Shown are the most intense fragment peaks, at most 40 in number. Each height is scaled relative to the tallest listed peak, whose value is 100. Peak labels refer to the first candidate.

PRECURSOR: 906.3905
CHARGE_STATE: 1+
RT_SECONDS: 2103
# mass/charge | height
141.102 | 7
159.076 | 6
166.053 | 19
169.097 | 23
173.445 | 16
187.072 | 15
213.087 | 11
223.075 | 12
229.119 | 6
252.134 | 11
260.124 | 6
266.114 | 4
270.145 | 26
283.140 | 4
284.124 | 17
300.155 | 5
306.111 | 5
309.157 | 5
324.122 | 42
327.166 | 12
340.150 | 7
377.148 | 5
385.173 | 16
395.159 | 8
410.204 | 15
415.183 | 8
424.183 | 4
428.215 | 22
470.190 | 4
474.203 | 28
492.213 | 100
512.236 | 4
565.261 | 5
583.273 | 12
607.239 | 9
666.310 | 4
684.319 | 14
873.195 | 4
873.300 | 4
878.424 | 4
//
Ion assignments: {"166.05": "y1 +M[Oxidation]", "223.08": "y2 +G", "324.12": "y3 +T", "395.16": "y4 +A", "492.21": "y5 +P", "607.24": "y6 +D", "187.07": "b2 +GE", "300.16": "b3 +I", "415.18": "b4 +D", "512.24": "b5 +P", "583.27": "b6 +A", "684.32": "b7 +T", "260.12": "y3-CH4SO", "306.11": "y3-H2O", "377.15": "y4-H2O", "428.22": "y5-CH4SO", "474.20": "y5-H2O", "565.26": "b6-H2O", "666.31": "b7-H2O", "159.08": "a2", "141.10": "internal PA-CO", "169.10": "internal PA", "213.09": "internal DP", "229.12": "internal ID", "252.13": "internal PAT-H2O", "270.15": "internal PAT", "284.12": "internal DPA", "327.17": "internal PATG", "385.17": "internal DPAT"}
Sequences that fit:
1. GEIDPATGM[Oxidation] 99%
Mods: oxidation on M9; Share of listed intensity explained: 87%; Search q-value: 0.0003; Taxon: Homo sapiens; Observed mass: 905.383 Da

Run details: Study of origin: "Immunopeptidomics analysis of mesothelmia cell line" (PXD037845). The material is from Homo sapiens. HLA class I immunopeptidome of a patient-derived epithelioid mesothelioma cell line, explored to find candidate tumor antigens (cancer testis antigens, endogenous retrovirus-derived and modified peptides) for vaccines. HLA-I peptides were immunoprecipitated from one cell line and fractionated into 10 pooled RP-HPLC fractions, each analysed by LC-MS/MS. Digestion: none; peptides measured without protease treatment. Analysis was carried out on Orbitrap Fusion.